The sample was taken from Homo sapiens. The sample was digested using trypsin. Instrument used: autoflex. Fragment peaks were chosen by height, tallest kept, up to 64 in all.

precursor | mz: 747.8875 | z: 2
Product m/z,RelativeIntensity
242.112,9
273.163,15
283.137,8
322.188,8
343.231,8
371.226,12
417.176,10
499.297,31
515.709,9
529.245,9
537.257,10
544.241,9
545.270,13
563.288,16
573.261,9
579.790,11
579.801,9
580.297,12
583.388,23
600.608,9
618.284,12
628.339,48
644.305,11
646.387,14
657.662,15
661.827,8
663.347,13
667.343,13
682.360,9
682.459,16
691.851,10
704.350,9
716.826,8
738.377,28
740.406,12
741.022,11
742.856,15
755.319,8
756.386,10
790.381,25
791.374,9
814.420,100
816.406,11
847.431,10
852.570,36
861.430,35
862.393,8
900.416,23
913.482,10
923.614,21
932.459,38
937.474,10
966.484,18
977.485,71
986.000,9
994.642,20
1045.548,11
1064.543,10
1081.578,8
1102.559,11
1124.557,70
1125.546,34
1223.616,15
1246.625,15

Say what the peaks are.
499.297  y4
628.339  y5 +E
814.420  y6 +W
977.485  y7 +Y
1124.557  y8 +F
1223.616  y9 +V
371.226  b4
663.347  b6-H2O
343.231  a4

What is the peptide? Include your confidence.
1. ASLVFYWEPLNR (confidence 0.99)